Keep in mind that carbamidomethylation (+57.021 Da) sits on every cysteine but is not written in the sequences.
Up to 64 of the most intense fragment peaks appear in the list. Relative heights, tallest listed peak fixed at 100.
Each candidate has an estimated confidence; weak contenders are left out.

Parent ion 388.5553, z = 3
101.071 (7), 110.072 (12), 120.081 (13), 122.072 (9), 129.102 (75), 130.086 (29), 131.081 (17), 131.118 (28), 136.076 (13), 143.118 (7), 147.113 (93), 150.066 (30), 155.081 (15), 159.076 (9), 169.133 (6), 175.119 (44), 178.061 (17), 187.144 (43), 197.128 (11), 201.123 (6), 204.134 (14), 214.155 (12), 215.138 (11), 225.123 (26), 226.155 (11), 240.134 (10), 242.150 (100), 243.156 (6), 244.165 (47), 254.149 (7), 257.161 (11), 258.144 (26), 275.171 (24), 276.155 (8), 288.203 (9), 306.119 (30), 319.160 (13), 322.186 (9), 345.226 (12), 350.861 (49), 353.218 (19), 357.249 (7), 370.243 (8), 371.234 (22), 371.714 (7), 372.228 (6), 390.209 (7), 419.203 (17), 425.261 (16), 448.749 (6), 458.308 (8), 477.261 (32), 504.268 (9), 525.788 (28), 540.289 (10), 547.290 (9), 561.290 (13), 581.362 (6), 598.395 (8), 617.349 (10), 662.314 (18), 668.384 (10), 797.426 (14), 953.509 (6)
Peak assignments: 175.12 = y1 +R; 288.20 = y2 +L; 425.26 = y3 +H; 540.29 = y4 +D; 668.38 = y5 +K; 797.43 = y6 +E; 448.75 = y7²⁺ +V; 953.51 = y8 +G; 477.26 = y8²⁺; 525.79 = y9²⁺ +P; 350.86 = y9³⁺; 390.21 = y6-H2O²⁺; 110.07 = immonium H
Candidate: IPGVEKDHLR (99%)
Calculated mass: 1162.6459 Da
Mass error: -1.5 ppm
Intensity explained: 20%
Bond coverage: 9 of 9
Protein's organism: Mus musculus
Neutral mass: 1162.644 Da

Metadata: Species: Mus musculus. Conditions of this sample: genotype: wild type; material: forebrain; extract: integral membrane fraction (carbonate-extracted); time: adult. Peptides were produced with trypsin as the protease.